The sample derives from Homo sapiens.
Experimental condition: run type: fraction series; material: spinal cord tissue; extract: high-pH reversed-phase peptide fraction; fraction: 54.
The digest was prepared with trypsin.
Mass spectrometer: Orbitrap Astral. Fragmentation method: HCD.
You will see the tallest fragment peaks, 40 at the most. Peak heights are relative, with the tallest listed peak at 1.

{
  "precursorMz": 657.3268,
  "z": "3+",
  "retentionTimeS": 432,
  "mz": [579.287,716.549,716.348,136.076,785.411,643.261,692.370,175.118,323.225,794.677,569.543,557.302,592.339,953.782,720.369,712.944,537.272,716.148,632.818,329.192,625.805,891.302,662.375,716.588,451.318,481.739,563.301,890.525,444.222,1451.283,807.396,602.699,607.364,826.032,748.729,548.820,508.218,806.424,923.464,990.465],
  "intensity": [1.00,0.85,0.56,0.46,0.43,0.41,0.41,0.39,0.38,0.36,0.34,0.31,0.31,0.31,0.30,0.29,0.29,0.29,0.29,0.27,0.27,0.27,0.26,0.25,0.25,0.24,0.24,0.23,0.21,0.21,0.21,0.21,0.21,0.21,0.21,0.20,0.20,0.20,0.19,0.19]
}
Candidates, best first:
#1 (+304.21)-C(+57.02)NLDGSGLEVIDAM(+15.99)R (90%)
PTMs: a TMTpro tag on the N-terminus, carbamidomethylation on C1 and oxidation on M14
Theoretical neutral mass: 1968.9570 Da
Precursor error: +0.8 ppm
Matched peaks: {"175.118": "y1", "329.192": "y3-CH4SO", "444.222": "y4-CH4SO", "508.218": "y4", "557.302": "y5-CH4SO", "579.287": "b2", "692.370": "b3", "720.369": "y6", "785.411": "y7-CH4SO", "807.396": "b4", "990.465": "b7-H2O"}